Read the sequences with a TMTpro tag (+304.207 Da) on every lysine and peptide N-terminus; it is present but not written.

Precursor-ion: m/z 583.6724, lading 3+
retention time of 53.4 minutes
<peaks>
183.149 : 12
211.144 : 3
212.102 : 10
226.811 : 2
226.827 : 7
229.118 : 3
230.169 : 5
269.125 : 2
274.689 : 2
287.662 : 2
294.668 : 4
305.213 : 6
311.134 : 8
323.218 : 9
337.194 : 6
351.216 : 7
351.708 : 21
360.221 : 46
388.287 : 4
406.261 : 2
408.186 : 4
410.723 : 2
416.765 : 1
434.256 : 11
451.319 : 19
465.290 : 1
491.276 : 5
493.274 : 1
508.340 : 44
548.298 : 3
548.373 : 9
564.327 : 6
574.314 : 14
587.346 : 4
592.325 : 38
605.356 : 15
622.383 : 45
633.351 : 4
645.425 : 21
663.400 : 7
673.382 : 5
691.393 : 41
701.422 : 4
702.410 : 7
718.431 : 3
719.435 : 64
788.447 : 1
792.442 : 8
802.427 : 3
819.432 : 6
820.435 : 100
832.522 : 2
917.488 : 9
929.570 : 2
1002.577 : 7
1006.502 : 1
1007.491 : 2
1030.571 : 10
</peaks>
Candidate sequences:
1) EGTVEPLPNGK, high
Modified residues: only the fixed ones
Chemical formula: C65[13C]14H131N15[15N]4O24
Calculated mass: 1747.9965 Da
Bond coverage: 10 of 10
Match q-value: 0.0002
Precursor neutral mass: 1747.995 Da
Residues whose order the peaks leave open: none
Identified fragments: 183.149 internal-PL-28 | 211.144 internal-PL | 212.102 internal-PN | 229.118 internal-VE | 269.125 internal-PNG | 305.213 tag ion | 351.708 y4-17(2+) | 360.221 y4(2+) | 406.261 a1 | 416.765 y5(2+) | 434.256 b1 | 451.319 y1 | 465.290 y6(2+) | 491.276 b2 | 508.340 y2 | 564.327 a3 | 574.314 b3-18 | 592.325 b3 | 605.356 y3-17 | 622.383 y3 | 663.400 a4 | 673.382 b4-18 | 691.393 b4 | 701.422 y4-18 | 702.410 y4-17 | 719.435 y4 | 792.442 a5 | 802.427 b5-18 | 820.435 b5 | 832.522 y5 | 917.488 b6 | 929.570 y6 | 1002.577 a7 | 1030.571 b7

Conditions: Digested with trypsin. The spectra were recorded on Orbitrap Fusion Lumos.